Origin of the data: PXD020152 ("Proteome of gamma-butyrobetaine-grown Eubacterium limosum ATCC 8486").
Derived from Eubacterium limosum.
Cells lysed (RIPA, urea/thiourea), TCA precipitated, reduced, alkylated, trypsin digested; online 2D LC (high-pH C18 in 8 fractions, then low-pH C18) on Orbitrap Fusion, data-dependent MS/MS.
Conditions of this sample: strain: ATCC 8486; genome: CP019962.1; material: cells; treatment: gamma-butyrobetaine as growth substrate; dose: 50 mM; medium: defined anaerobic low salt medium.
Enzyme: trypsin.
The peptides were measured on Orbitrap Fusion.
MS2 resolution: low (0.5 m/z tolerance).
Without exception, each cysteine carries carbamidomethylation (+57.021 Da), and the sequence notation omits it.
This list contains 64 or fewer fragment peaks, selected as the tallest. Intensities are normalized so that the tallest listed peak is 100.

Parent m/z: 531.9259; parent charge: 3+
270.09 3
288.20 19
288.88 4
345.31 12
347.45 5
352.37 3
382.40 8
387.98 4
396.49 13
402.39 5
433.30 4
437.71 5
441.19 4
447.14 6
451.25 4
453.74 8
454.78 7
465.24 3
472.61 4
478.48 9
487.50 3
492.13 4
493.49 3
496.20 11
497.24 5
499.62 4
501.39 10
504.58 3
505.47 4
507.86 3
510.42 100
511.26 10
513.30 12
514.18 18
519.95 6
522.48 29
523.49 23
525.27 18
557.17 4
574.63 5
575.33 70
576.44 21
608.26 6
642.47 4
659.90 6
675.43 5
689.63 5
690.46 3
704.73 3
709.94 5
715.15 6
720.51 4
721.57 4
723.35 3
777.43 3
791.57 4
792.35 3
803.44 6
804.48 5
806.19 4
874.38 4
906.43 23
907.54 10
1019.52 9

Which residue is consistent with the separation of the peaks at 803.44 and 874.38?
The gap amounts to 70.94; the matching residue is alanine (A) at residue mass 71.04.

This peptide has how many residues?
Residues: 14.

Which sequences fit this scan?
DTKDFLADIPSEDK
Match probability: 0.99

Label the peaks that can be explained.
{"510.42": "b9(2+)", "575.33": "y5", "906.43": "b8", "576.44": "y5 isotope", "288.20": "y5(2+)", "396.49": "b7(2+)", "345.31": "b3", "501.39": "b9-18(2+)", "907.54": "b8 isotope", "1019.52": "b9", "453.74": "b8(2+)", "803.44": "y7", "402.39": "y7(2+)", "720.51": "b6", "874.38": "y8", "791.57": "b7"}

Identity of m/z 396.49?
Assignment for m/z 396.49: b7(2+), i.e. the first 7 residues (DTKDFLA), charge 2+.